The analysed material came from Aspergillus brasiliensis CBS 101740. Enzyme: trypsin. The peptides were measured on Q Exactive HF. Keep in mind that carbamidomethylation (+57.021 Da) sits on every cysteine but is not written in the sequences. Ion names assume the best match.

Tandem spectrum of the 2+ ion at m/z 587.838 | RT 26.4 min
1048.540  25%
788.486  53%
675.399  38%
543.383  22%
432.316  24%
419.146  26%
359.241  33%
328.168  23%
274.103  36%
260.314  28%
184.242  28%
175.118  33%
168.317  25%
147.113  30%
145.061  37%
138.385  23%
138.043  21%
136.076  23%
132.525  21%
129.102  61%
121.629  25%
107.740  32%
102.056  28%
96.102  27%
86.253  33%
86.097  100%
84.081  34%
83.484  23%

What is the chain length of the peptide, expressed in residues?
The peptide is 11 residues long.

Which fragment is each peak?
147.113: y1
675.399: y6
788.486: y7
145.061: b2
274.103: b3
129.102: y1-H2O
84.081: imm(K-NH3)
86.097: imm(L/I)
102.056: imm(E)

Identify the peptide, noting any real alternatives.
SGELLTGELKK
ID confidence: 0.99
Close rivals: none

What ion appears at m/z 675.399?
m/z 675.399, ion y6, the last 6 residues (TGELKK), charge 1+.

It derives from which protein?
Tryptophan--tRNA ligase, cytoplasmic (ASPBRDRAFT_130929, A0A1L9UCY0), residues 366 to 376.

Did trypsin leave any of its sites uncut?
Yes: after K10 (1 in all).

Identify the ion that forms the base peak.
The peak at m/z 86.097 is the ion imm(L/I), which here means the immonium ion of leucine or isoleucine.